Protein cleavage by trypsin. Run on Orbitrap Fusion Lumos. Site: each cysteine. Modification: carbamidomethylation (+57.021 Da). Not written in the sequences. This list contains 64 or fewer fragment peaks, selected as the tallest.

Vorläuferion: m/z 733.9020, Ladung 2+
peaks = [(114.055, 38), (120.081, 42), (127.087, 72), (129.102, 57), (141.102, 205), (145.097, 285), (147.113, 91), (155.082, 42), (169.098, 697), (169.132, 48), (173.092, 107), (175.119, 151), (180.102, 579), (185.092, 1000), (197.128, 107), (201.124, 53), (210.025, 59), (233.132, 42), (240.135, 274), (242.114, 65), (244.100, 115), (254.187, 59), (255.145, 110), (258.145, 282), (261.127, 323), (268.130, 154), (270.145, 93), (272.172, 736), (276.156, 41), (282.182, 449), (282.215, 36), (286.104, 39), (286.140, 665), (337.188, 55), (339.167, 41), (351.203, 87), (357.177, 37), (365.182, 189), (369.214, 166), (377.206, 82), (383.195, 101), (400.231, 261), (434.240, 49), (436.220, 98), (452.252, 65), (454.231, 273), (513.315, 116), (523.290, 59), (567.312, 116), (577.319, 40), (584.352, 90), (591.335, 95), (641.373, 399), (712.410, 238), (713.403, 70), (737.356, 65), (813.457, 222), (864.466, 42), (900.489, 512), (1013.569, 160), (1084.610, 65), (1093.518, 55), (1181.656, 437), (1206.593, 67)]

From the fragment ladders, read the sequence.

Neutral precursor mass: 1465.789 Da, from m/z 733.9020 at charge 2+.

y series read C-terminus first; origin at water plus a proton (19.018):
y1 175.119: +156.101 = R
y2 272.172: +97.053 = P
y3 400.231: +128.059 = Q
y4 513.315: +113.084 = L/I
y5 584.352: +71.037 = A
y6 641.373: +57.021 = G
y7 712.410: +71.037 = A
y8 813.457: +101.047 = T
y9 900.489: +87.032 = S
y10 1013.569: +113.080 = L/I
y11 1084.610: +71.041 = A
y12 1181.656: +97.046 = P
Intact peptide (MH+) less the final y ion: 285.14 = possibly E + R, or V + W (order not shown)

b ladder, read from the N-terminal end, beginning with a proton (1.007):
b1 114.055: +113.048 = A with the terminal +42.01
b2 185.092: +71.037 = A
b3 286.140: +101.048 = T
b4 383.195: +97.055 = P
b5 454.231: +71.036 = A
b6 567.312: +113.081 = L/I

The matched sequence, [+42.0106]-AATPALSTAGALQPR, has a theoretical mass of 1465.789 Da. The ladders do not distinguish L from I.

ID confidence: confident, 99%
Fragment matches: 114.055 -> b1 | 141.102 -> int PA-CO | 145.097 -> int AT-CO | 155.082 -> int AT-H2O | 169.098 -> int PA | 173.092 -> int AT | 175.119 -> y1 | 185.092 -> b2 | 201.124 -> int LS | 255.145 -> y2-NH3 | 258.145 -> a3 | 268.130 -> b3-H2O | 270.145 -> int ATP | 272.172 -> y2 | 282.182 -> int PAL | 286.140 -> b3 | 365.182 -> b4-H2O | 369.214 -> int PALS | 383.195 -> b4 | 400.231 -> y3 | 436.220 -> b5-H2O | 454.231 -> b5 | 513.315 -> y4 | 567.312 -> b6 | 584.352 -> y5 | 591.335 -> y12²⁺ | 641.373 -> y6 | 712.410 -> y7 | 813.457 -> y8 | 900.489 -> y9 | 1013.569 -> y10 | 1084.610 -> y11 | 1181.656 -> y12